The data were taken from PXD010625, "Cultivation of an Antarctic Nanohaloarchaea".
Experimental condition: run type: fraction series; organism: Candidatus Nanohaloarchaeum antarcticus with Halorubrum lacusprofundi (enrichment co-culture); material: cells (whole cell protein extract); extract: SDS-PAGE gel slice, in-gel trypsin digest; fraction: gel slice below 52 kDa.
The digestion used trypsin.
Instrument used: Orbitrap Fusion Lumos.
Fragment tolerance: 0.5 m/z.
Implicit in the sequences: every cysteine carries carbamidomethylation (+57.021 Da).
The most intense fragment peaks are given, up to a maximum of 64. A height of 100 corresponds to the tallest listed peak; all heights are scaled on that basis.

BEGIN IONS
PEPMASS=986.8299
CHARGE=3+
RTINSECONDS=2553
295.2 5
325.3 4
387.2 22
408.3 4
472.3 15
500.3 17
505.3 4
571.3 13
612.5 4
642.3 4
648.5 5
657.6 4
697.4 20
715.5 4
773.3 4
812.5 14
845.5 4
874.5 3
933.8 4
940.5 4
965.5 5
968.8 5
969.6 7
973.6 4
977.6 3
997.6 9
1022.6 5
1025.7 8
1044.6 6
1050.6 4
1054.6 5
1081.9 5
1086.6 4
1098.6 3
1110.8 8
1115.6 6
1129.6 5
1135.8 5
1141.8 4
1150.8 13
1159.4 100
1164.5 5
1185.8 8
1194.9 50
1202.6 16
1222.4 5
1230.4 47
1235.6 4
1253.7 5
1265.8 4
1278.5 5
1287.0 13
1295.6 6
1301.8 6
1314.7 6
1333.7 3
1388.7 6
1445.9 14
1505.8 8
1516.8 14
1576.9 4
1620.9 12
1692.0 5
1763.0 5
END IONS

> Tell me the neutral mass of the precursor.
2957.468 Da. Working: subtract the proton mass 1.00728 from the m/z, then multiply by 3.

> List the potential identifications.
[Gln->pyro-Glu]-QAGM[Oxidation]IAAPGLLALENVDRLVDDHANAER (0.99)

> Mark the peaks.
b4 at 387.2 | y4-NH3 or a5 at 472.3 | b5 at 500.3 | b6 at 571.3 | b7 at 642.3 | y11^2 at 648.5 | y6 at 697.4 | y7 at 812.5 | y16^2 at 933.8 | b11 at 1022.6 | y18^2 at 1025.7 | y20^2 at 1110.8 | y21^2 at 1159.4 | y22-H2O^2 at 1185.8 | y22^2 at 1194.9 | y23^2 at 1230.4 | b24^2 at 1235.6 | y24^2 at 1287.0 | y11 at 1295.6 | y26^2 at 1388.7

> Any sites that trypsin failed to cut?
Count: 1. Location: after R18.

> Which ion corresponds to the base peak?
m/z 1159.4 is y21^2: the last 21 residues (PGLLALENVDRLVDDHANAER), charge 2+.